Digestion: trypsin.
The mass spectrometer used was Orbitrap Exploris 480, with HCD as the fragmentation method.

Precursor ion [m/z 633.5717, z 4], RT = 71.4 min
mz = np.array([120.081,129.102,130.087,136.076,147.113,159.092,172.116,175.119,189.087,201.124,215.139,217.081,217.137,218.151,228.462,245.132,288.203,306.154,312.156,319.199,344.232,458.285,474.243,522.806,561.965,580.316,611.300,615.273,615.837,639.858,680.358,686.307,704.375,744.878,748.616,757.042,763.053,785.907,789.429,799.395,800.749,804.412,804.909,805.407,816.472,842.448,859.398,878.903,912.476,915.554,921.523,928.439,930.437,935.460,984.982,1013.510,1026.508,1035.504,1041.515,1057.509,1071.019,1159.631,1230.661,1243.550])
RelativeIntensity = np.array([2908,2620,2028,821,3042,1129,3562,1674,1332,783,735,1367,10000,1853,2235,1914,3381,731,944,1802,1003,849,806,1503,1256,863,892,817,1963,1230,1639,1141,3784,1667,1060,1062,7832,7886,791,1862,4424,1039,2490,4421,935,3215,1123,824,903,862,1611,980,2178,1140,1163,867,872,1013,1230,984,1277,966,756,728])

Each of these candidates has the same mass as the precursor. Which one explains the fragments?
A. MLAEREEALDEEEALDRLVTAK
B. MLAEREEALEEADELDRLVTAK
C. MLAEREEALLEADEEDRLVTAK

B: MLAEREEALEEADELDRLVTAK.

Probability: 0.99
Identified fragments: 129.102: y1-H2O+ | 130.087: y1-NH3+ | 147.113: y1+ | 201.124: y2-NH3+ | 217.137: a2+ | 218.151: y2+ | 245.132: b2+ | 319.199: y3+ | 344.232: y6++ | 458.285: y8++ | 522.806: y9++ | 580.316: y10++ | 615.837: y11++ | 680.358: y12++ | 744.878: y13++ | 763.053: y20+++ | 800.749: y21+++ | 859.398: b7+ | 915.554: y8+ | 930.437: b8+ | 1057.509: b18++ | 1159.631: y10+ | 1230.661: y11+